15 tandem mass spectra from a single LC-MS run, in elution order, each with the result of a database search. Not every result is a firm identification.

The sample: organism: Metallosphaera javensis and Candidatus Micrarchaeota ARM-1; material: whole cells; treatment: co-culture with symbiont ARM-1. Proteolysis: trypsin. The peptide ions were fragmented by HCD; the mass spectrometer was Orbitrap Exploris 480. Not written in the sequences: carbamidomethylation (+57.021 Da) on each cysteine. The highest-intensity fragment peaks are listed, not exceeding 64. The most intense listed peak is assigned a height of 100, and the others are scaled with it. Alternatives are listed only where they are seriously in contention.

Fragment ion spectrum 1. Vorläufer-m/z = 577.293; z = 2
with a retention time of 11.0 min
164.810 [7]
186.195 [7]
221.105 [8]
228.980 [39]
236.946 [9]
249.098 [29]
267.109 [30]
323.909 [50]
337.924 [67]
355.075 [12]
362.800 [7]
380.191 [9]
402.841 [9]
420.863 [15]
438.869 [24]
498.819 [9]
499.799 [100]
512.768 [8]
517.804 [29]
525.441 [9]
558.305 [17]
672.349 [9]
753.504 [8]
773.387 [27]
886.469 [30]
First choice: EHLTNPTQGR selected as M+1
Reliability: probable
Elemental formula: C47H77N17O17
Theoretical neutral mass: 1151.5683 Da
Share of listed intensity explained: 26%
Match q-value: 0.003
Observed mass: 1152.571 Da (M+1 peak)
Assignments:
b(2)-H2O	249.10
b(2)	267.11
b(3)	380.19
y(5)	558.31
y(6)	672.35
y(7)	773.39
y(8)	886.47

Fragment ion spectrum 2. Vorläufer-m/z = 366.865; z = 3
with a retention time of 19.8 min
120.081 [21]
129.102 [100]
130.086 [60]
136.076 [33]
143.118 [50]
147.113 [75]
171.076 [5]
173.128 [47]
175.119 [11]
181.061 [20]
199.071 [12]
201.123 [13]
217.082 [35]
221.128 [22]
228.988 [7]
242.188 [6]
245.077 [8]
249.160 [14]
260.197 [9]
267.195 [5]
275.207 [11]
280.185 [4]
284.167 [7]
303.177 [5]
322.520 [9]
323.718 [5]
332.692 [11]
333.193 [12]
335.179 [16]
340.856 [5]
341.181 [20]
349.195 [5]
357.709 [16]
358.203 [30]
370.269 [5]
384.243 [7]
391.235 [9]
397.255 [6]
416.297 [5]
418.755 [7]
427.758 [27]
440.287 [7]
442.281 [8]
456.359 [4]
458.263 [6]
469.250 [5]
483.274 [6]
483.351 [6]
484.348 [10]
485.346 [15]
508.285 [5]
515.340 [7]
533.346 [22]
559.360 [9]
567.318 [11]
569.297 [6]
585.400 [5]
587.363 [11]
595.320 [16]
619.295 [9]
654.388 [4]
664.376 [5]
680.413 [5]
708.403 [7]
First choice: DESLKD(+14.02)HLK
Reliability: favoured
Alternative assignments: DESLK(+14.02)DHLK (outside chance)
Observed mass: 1097.573 Da
Assignments for the leading candidate:
y(1)-H2O	129.10
y(1)-NH3	130.09
y(1)	147.11
a(2)	217.08
y(2)-H2O	242.19
b(2)	245.08
y(2)	260.20
y(6) 2+	384.24
y(3)	397.26
y(7)-H2O 2+	418.76
y(7) 2+	427.76
int ESLK	458.26
y(8)-H2O 2+	483.27
y(4)-H2O	508.29
y(5)	654.39

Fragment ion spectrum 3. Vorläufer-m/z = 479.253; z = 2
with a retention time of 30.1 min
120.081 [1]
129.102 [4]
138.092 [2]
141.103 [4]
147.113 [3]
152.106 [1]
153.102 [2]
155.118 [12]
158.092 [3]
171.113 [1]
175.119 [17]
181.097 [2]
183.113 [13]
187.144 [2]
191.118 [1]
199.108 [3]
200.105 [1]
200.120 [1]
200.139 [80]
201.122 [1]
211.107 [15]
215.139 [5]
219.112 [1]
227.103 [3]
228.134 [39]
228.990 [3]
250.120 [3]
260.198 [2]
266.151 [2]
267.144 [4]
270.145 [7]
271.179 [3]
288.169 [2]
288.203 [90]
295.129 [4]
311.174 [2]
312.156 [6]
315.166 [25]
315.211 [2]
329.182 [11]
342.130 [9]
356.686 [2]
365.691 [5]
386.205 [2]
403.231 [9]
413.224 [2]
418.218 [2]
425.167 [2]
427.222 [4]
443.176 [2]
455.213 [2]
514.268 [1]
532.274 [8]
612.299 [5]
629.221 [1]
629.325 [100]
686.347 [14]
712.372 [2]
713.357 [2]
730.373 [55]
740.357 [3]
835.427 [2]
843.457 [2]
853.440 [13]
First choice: no reliable match
Observed mass: 956.491 Da

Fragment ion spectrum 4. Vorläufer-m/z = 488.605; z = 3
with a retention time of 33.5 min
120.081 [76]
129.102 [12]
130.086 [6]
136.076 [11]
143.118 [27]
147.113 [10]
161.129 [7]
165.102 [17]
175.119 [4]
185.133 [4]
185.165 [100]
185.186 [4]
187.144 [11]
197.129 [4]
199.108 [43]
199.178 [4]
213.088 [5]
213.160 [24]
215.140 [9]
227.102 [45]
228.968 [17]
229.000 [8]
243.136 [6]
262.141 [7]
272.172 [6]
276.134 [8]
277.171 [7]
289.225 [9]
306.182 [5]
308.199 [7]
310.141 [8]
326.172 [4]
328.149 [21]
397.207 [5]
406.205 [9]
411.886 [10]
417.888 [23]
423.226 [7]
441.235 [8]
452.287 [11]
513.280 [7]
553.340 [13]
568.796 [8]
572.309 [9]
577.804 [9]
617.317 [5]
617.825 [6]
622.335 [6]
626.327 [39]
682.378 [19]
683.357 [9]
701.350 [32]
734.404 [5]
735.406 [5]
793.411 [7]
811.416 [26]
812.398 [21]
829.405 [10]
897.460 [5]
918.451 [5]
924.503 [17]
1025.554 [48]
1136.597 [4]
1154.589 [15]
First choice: VLPETLEETYK(+14.02)K
Reliability: probable
Elemental formula: C67H110N14O22
Theoretical neutral mass: 1462.7919 Da
Share of listed intensity explained: 63%
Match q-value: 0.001
Observed mass: 1462.793 Da
Assignments:
y(1)-H2O	129.10
y(1)-NH3	130.09
imm. Y	136.08
y(1)	147.11
a(2)	185.17
int TL-CO	187.14
int TL-H2O	197.13
int PE-CO	199.11
b(2)	213.16
int TL	215.14
int PE	227.10
int LE	243.14
y(4) 2+	277.17
y(2)	289.23
int YK(+14.02)	306.18
int PET-H2O	310.14
int PET	328.15
y(6)-H2O 2+	397.21
y(10) 3+	417.89
int LPET	441.24
y(3)	452.29
y(8) 2+	513.28
y(4)	553.34
y(9)-H2O 2+	568.80
y(9) 2+	577.80
y(10)-H2O 2+	617.32
y(10) 2+	626.33
y(5)	682.38
y(6)-H2O	793.41
y(6)	811.42
y(7)	924.50
y(8)	1025.55
y(9)-H2O	1136.60
y(9)	1154.59

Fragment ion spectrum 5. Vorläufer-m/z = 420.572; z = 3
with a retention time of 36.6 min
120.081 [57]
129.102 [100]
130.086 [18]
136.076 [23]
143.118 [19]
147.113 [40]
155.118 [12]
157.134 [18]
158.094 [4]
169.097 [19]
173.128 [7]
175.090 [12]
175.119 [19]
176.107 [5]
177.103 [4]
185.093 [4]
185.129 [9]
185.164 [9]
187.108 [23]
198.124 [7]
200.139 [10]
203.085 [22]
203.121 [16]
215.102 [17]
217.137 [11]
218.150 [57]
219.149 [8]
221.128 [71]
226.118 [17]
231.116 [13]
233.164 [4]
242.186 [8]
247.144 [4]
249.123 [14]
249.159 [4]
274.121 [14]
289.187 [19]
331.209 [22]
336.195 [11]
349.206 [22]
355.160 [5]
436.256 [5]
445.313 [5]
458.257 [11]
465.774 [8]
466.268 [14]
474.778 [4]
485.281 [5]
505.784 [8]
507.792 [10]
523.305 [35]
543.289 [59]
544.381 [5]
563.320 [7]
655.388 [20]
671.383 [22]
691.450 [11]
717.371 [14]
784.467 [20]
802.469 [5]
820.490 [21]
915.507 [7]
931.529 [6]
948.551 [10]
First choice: VDPQEFVK(+14.02)GVK
Reliability: probable
Elemental formula: C58H94N14O17
Theoretical neutral mass: 1258.6921 Da
Share of listed intensity explained: 37%
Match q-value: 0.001
Observed mass: 1258.694 Da
Assignments:
imm. F	120.08
y(1)-H2O	129.10
y(1)-NH3	130.09
y(1)	147.11
a(2)	187.11
b(2)	215.10
y(9) 3+	349.21
int PQE	355.16
y(4)	445.31
y(8)-H2O 2+	465.77
y(8)-NH3 2+	466.27
y(8) 2+	474.78
y(9) 2+	523.31
y(5)	544.38
y(6)	691.45
y(7)	820.49
y(8)-NH3	931.53
y(8)	948.55

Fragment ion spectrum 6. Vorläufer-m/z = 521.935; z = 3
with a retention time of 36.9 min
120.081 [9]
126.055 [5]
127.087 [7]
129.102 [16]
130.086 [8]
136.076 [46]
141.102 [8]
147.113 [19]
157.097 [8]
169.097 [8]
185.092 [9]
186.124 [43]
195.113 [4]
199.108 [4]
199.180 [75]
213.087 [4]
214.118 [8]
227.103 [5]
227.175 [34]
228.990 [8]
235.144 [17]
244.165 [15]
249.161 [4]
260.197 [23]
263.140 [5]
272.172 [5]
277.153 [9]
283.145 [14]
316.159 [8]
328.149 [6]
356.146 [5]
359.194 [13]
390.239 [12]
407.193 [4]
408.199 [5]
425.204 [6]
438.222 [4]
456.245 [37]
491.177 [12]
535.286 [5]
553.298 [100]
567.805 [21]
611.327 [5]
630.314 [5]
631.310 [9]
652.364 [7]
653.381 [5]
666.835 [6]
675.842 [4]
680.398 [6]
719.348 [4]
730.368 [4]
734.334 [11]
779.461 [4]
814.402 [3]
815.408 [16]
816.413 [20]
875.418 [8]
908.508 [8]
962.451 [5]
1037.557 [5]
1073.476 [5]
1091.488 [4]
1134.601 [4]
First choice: NVESPEEVYK(+14.02)DIK
Reliability: uncertain
Alternative assignments: NVESPEEVYKD(+14.02)IK (outside chance)
Observed mass: 1562.783 Da
Assignments for the leading candidate:
y(1)-H2O	129.10
y(1)-NH3	130.09
imm. Y	136.08
y(1)	147.11
a(2)	186.12
b(2)	214.12
y(2)	260.20
int PEE	356.15
y(6) 2+	390.24
y(9) 2+	567.81
y(10) 2+	611.33
y(11)-H2O 2+	666.84
y(11) 2+	675.84
y(5)	680.40
y(6)	779.46
y(7)	908.51
y(8)	1037.56
y(9)	1134.60

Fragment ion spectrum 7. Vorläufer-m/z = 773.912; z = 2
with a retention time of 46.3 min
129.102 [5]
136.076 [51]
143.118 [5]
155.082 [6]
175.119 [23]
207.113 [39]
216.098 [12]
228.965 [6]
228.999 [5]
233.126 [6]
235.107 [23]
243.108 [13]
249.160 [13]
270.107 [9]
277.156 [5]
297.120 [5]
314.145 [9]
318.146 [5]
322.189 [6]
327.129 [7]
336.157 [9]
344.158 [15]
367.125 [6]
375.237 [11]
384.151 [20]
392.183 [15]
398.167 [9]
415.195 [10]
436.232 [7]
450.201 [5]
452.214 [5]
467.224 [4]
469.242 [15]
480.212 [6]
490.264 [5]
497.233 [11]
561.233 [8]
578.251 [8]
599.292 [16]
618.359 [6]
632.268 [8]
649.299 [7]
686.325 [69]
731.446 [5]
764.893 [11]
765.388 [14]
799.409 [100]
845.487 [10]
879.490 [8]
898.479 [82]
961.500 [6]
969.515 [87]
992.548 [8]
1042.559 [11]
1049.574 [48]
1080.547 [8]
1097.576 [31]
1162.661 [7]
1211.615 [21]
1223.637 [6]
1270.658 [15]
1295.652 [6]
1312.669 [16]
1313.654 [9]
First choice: IYDLYNEYIAK(+14.02)K
Reliability: outside chance
Alternative assignments: IYDLYNE(+14.02)YIAKK (outside chance)
Observed mass: 1545.809 Da
Assignments for the leading candidate:
y(1)-H2O	129.10
imm. Y	136.08
a(2)	249.16
b(2)	277.16
b(3)	392.18
precursor-H2O 2+	764.89
precursor-NH3 2+	765.39
y(7)	879.49
y(8)	1042.56
y(10)	1270.66

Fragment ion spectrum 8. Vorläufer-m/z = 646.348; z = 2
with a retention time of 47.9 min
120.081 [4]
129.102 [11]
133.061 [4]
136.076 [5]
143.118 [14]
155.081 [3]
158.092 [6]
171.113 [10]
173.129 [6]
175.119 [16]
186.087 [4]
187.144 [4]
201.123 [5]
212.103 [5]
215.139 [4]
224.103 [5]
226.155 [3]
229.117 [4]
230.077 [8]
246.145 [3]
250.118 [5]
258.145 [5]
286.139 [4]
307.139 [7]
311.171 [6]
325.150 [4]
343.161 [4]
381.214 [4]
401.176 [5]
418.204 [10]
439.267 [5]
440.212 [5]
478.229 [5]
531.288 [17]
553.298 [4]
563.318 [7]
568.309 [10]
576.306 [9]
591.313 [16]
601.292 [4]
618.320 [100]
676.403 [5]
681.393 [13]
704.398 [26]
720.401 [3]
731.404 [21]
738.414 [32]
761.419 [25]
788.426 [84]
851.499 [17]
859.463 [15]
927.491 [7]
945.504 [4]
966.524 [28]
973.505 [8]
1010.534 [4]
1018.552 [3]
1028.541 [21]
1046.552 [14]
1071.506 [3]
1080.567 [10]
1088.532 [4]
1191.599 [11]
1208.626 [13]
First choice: K(+14.02)DGYIIGPSTIGG
Reliability: uncertain
Alternative assignments: KD(+14.02)GYIIGPSTIGG (outside chance)
Observed mass: 1290.681 Da
Assignments for the leading candidate:
y(2)	133.06
imm. Y	136.08
y(3)	246.15
b(2)	258.15
int PST	286.14
int GPST	343.16
b(7) 2+	381.21
b(4)	478.23
a(5)	563.32
b(5)	591.31
a(6)	676.40
b(6)	704.40
b(7)	761.42
b(9)-H2O	927.49
b(9)	945.50
a(10)	1018.55
b(10)-H2O	1028.54
b(10)	1046.55

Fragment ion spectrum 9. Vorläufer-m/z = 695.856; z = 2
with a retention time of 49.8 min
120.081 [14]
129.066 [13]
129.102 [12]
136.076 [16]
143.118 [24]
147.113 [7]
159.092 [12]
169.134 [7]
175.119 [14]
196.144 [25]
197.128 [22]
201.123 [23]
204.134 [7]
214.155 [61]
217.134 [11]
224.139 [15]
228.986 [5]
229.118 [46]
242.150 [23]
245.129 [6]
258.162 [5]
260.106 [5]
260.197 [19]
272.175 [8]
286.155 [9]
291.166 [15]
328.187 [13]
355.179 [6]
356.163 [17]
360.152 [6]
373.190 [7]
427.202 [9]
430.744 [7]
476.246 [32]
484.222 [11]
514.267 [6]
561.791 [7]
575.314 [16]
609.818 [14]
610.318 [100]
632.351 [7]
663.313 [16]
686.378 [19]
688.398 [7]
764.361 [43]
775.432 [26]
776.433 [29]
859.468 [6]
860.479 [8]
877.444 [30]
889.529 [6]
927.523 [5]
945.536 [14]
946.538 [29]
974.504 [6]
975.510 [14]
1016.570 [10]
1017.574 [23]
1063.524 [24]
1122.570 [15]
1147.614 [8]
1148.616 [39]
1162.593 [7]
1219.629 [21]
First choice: none found
Observed mass: 1389.697 Da

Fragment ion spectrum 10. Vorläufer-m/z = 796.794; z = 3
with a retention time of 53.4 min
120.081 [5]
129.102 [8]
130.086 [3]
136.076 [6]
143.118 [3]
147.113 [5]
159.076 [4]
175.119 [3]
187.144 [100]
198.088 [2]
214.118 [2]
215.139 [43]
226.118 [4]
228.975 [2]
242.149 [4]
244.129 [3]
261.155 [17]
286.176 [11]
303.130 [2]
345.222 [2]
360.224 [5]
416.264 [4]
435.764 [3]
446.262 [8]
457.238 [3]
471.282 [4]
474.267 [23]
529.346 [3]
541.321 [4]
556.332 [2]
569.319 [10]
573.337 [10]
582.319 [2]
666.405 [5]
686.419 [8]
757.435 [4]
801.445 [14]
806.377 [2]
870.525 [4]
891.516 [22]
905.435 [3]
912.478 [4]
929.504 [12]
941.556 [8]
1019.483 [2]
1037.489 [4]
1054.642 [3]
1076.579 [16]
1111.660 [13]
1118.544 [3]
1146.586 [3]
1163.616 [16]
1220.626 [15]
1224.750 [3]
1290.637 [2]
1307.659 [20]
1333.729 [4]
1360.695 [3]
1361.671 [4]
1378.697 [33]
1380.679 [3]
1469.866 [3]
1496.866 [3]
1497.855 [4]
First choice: VRPQLYIALGISGQPQHIAGIR selected as M+1
Reliability: secure
Elemental formula: C108H179N33O28
Theoretical neutral mass: 2386.3597 Da
Share of listed intensity explained: 24%
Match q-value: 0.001
Observed mass: 2387.360 Da (M+1 peak)
Assignments:
b(2)-NH3 2+	120.08
imm. Y	136.08
y(1)	175.12
int ALG	242.15
y(3)	345.22
y(4)	416.26
b(7) 2+	435.76
y(8) 2+	446.26
b(8) 2+	471.28
y(5)	529.35
b(10) 2+	556.33
y(11) 2+	582.32
y(6)	666.41
b(6)	757.44
b(7)	870.53
y(8)	891.52
b(8)	941.56
b(9)	1054.64
b(10)	1111.66
y(11)	1163.62
b(11)	1224.75
y(13)	1333.73
b(14)	1496.87

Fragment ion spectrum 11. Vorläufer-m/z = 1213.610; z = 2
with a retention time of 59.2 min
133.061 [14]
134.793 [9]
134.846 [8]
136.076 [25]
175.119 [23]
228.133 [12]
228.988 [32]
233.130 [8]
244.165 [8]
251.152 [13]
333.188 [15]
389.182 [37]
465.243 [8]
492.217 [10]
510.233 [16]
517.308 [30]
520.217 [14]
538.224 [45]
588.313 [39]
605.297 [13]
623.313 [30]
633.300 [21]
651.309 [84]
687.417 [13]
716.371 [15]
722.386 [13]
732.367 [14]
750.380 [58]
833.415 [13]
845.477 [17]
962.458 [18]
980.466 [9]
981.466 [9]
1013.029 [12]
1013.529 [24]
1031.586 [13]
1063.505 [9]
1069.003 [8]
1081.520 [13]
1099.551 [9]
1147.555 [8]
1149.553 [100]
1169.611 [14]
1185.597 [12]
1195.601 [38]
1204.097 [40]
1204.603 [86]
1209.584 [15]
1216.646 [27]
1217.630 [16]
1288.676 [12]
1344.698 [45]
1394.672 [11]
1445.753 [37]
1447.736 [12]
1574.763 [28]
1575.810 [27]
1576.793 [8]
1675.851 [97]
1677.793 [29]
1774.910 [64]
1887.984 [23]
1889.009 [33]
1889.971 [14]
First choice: EGVDHLVTETGAGQWGTAVALSAR selected as M+1
Reliability: secure
Elemental formula: C104H165N31O36
Theoretical neutral mass: 2424.2034 Da
Share of listed intensity explained: 64%
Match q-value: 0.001
Observed mass: 2425.205 Da (M+1 peak)
Assignments:
y(1)	175.12
int HL	251.15
y(3)	333.19
int VDHL	465.24
a(5)	510.23
y(5)	517.31
b(5)-H2O	520.22
b(5)	538.22
b(12) 2+	605.30
a(6)	623.31
b(6)-H2O	633.30
b(6)	651.31
y(7)	687.42
a(7)	722.39
b(7)-H2O	732.37
b(7)	750.38
b(8)-H2O	833.42
y(9)	845.48
b(9)-H2O	962.46
b(9)	980.47
b(20)-H2O 2+	981.47
y(20) 2+	1013.03
y(20) 2+ iso1	1013.53
b(10)-H2O	1063.51
b(10)	1081.52
precursor-H2O 2+	1204.10
precursor-NH3 2+	1204.60
b(12)	1209.58
y(12)	1216.65
y(14)	1344.70
b(14)	1394.67
y(15)	1445.75
y(16)	1574.76
y(17)	1675.85
y(18)	1774.91
y(19)	1887.98

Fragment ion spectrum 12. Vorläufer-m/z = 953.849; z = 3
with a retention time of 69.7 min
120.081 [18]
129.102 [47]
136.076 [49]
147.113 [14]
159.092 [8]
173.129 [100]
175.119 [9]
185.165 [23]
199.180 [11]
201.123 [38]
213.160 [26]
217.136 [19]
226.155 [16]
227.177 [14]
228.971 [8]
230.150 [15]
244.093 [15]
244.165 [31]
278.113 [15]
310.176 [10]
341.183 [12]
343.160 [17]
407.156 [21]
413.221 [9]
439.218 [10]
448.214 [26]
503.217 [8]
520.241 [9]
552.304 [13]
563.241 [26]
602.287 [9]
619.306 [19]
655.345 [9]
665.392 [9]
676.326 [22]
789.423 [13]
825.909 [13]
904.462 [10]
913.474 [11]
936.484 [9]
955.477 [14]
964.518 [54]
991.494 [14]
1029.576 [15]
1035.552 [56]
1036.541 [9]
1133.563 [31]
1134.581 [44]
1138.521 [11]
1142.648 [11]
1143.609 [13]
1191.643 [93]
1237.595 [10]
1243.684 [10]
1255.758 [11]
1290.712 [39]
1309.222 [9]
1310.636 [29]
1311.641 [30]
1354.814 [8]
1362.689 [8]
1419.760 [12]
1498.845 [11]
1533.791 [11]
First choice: MIEELASK(+14.02)LGGVVGVTKPLADSGWYPK
Reliability: outside chance
Observed mass: 2858.525 Da
Assignments:
y(1)-H2O	129.10
imm. Y	136.08
y(1)	147.11
imm. W	159.09
a(2)	217.14
y(2)-H2O	226.16
y(2)	244.17
b(4)	503.22
b(9)	1029.58
y(10)	1133.56
b(11)	1143.61
y(24) 2+	1243.68
y(12)	1362.69

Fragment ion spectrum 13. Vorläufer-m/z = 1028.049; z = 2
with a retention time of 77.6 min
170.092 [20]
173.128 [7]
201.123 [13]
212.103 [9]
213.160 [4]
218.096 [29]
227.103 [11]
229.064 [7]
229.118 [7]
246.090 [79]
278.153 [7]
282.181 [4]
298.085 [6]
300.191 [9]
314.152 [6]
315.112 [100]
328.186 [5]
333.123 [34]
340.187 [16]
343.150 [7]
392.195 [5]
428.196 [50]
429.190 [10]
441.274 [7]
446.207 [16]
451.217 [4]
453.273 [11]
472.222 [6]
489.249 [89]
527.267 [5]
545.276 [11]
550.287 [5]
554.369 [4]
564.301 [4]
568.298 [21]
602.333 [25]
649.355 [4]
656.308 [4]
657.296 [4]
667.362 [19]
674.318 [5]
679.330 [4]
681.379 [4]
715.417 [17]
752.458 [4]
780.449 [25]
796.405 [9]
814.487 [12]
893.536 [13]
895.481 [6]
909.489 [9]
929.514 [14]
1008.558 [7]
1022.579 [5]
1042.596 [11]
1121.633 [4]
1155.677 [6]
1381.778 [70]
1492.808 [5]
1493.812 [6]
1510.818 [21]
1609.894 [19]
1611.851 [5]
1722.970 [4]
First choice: unknown
Observed mass: 2054.083 Da

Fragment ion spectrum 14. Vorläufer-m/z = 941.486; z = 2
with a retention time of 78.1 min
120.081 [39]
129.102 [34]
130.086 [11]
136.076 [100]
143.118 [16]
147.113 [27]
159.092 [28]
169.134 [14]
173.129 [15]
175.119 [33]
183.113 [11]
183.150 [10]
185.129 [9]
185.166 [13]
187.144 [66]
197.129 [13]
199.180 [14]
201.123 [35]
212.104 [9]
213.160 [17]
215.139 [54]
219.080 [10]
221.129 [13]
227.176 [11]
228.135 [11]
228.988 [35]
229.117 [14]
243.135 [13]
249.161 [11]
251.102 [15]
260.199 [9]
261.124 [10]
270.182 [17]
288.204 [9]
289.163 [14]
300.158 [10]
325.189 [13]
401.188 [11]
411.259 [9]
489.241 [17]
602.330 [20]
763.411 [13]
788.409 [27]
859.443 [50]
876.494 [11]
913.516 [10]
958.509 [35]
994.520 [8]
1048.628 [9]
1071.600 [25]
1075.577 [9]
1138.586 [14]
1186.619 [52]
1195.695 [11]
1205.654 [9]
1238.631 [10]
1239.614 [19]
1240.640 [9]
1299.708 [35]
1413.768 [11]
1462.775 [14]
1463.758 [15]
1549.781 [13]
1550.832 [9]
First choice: LSMSYIDLVAWLAENR selected as M+1
Reliability: secure
Elemental formula: C85H133N21O25S
Theoretical neutral mass: 1879.9502 Da
Share of listed intensity explained: 50%
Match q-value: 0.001
Observed mass: 1880.957 Da (M+1 peak)
Assignments:
imm. Y	136.08
imm. W	159.09
a(2)	173.13
y(1)	175.12
b(2)-H2O	183.11
int LA	185.13
int LV-CO	185.17
b(2)	201.12
int LV	213.16
int SM	219.08
int ID	229.12
int SY	251.10
y(2)	289.16
b(4)-H2O	401.19
y(4)	489.24
y(5)	602.33
y(6)	788.41
y(7)	859.44
y(8)	958.51
y(9)	1071.60
y(10)	1186.62
y(11)	1299.71
y(12)	1462.78
b(13)	1463.76
y(13)	1549.78

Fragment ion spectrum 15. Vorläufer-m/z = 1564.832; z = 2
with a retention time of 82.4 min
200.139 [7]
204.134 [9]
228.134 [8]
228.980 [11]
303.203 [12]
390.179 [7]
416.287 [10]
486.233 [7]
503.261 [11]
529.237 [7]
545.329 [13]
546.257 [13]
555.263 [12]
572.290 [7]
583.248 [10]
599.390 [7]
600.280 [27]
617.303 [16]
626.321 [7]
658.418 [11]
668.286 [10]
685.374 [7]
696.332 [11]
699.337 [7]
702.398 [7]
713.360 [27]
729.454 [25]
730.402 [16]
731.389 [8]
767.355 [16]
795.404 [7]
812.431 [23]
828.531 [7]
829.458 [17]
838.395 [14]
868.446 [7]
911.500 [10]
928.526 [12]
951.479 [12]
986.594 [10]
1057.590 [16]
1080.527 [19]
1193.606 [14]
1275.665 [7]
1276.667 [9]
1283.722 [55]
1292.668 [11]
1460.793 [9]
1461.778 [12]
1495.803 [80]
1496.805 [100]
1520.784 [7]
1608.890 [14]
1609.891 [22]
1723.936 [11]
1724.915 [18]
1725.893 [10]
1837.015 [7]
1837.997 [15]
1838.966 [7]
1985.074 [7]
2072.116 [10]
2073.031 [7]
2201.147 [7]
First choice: NIGNFAIVVESFLDIPDPEASAVALEIVGK selected as M+1
Reliability: secure
Elemental formula: C143H227N33O45
Theoretical neutral mass: 3126.6489 Da
Share of listed intensity explained: 58%
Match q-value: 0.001
Observed mass: 3127.649 Da (M+1 peak)
Assignments:
a(2)	200.14
y(2)	204.13
b(2)	228.13
y(3)	303.20
int GNFA	390.18
y(4)	416.29
b(5)-NH3	529.24
y(5)	545.33
b(6)-NH3	600.28
b(6)	617.30
y(6)	658.42
b(7)-NH3	713.36
y(7)	729.45
b(8)-NH3	812.43
y(8)	828.53
b(8)	829.46
b(9)-NH3	911.50
b(9)	928.53
y(10)	986.59
y(13)	1283.72
y(15)	1495.80
y(15) iso1	1496.81
y(16)	1608.89
y(16) iso1	1609.89
y(17)	1723.94
y(18)	1837.02